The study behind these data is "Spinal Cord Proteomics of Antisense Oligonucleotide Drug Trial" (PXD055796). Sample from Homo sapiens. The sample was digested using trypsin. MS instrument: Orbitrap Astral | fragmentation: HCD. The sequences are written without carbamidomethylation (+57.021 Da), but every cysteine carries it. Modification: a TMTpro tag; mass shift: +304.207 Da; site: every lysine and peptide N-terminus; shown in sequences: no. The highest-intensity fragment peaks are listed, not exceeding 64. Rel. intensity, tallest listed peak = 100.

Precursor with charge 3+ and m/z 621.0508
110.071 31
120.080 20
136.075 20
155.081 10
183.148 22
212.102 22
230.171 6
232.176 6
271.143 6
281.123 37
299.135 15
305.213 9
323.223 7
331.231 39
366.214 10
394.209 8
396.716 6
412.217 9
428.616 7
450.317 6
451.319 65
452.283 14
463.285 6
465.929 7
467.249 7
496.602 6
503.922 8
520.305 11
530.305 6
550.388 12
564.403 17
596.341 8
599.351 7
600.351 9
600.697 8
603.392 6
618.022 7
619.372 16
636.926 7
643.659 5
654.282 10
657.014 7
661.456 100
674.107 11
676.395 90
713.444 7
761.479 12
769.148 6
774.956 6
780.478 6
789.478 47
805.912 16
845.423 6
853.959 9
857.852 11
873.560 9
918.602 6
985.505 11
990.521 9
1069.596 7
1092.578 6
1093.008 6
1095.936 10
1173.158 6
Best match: ASGVGLPGGSLPIK, 0.99
Mods: only the fixed ones
Molecular formula: C72[13C]14H147N17[15N]4O23
Error: -1.3 ppm
Explained intensity: 51%
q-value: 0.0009
Protein: LIM domain-binding protein 3 (LDB3, O75112)
Residues: 222-235
Residues the ladder does not order: A1-S2, P7-G8, G9-L11
Peak assignments:
661.456 → y3
676.395 → b5
451.319 → y1
789.478 → b6
331.231 → y3^2
212.102 → int. PGG
564.403 → y2
619.372 → b4
299.135 → int. PGGS
761.479 → a6
520.305 → b3
155.081 → int. PG
305.213 → intact tag
412.217 → int. PGGSL
1069.596 → b10-H2O
463.285 → b2
918.602 → y6